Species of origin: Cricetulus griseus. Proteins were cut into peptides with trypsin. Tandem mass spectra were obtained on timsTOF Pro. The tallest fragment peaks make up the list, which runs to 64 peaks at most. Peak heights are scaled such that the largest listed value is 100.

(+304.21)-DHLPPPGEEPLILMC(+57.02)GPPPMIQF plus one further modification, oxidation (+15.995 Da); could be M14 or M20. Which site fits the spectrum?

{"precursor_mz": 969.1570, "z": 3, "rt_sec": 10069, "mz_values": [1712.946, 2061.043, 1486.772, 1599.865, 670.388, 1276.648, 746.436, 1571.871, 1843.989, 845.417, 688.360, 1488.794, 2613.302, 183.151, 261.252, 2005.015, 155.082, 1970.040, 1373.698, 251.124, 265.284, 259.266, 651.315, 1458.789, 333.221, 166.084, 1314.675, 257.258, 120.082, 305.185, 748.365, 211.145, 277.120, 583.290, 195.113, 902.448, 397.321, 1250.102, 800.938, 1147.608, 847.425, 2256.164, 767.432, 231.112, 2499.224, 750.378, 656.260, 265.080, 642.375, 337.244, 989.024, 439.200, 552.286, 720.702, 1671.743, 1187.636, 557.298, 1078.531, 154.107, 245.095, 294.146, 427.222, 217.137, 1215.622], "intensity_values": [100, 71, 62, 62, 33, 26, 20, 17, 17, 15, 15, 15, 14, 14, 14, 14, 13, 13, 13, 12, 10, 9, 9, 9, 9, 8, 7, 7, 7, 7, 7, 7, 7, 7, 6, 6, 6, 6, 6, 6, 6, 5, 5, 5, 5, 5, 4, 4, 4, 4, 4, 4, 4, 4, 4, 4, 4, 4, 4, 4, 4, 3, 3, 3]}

The ion evidence from y_7+ at 845.417, b_14+ at 1843.989 and b_16+ at 2061.043 matches a modified M20 and not a modification on M14. With the modification at M20, the peptide reads (+304.21)-DHLPPPGEEPLILMC(+57.02)GPPPM(+15.99)IQF.

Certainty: 0.85
Other candidates: (+304.21)-DHLPPPGEEPLILMC(+57.02)GPPP(+15.99)MIQF (prob. 0.10)
Interpreted peaks for the first candidate: 120.082 imm F | 155.082 internal PG | 166.084 y_1+ | 195.113 internal PP | 211.145 internal LP | 245.095 internal PM(+15.99) | 277.120 y_2-NH3+ | 294.146 y_2+ | 439.200 internal PPPM(+15.99) | 552.286 internal PPPM(+15.99)I | 557.298 b_2+ | 583.290 internal PPM(+15.99)IQ | 651.315 y_5+ | 670.388 b_3+ | 748.365 y_6+ | 767.432 b_4+ | 845.417 y_7+ | 902.448 y_8+ | 1147.608 b_8+ | 1250.102 b_20++ | 1276.648 b_9+ | 1373.698 b_10+ | 1458.789 a_11+ | 1486.772 b_11+ | 1571.871 a_12+ | 1599.865 b_12+ | 1712.946 b_13+ | 1843.989 b_14+ | 2061.043 b_16+ | 2499.224 b_20+